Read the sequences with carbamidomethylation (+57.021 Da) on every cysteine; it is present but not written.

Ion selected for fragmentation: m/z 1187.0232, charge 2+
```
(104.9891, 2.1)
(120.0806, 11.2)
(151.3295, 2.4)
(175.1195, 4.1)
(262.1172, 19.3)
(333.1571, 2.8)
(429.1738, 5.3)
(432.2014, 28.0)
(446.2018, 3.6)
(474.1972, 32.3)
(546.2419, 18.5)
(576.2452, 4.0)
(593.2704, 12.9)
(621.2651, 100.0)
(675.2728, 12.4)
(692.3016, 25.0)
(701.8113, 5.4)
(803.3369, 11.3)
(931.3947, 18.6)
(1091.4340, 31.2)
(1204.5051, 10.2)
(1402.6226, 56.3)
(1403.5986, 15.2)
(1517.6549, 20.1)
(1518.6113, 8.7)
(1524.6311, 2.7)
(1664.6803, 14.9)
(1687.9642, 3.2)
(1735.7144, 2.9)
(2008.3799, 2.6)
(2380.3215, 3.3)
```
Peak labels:
b5-NH3: 621.2651
y12: 1402.6226
b4-NH3: 474.1972
y9: 1091.4340
y3: 432.2014
b6-NH3: 692.3016
y13: 1517.6549
int(FN): 262.1172
y8: 931.3947
y4: 546.2419
y6: 803.3369
Imm-F: 120.0806
y10: 1204.5051
y12++: 701.8113
y1: 175.1195
int(NFA): 333.1571
Plausible peptides:
1. QTFNFAFDPTLCGAQENPCR (90%)
Formula: C102H149N29O33S2 | Calculated monoisotopic mass: 2372.0314 Da | Precursor mass error: +0.2 ppm | Intensity explained: 80% | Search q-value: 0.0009 | Peptide ends: one end was not made by the enzyme | Order taken from the database: Q1-F7, P9-T10, G13-A14, Q15-E16, P18-C19

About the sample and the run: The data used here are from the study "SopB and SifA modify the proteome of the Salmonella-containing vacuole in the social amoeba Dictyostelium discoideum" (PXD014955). The study covers Dictyostelium discoideum and Salmonella enterica subsp. enterica serovar Typhimurium str. 14028S. Conditions of this sample: fraction: gel slice 4. Proteolytic enzyme: trypsin. Fragmentation: HCD; instrument: Q Exactive.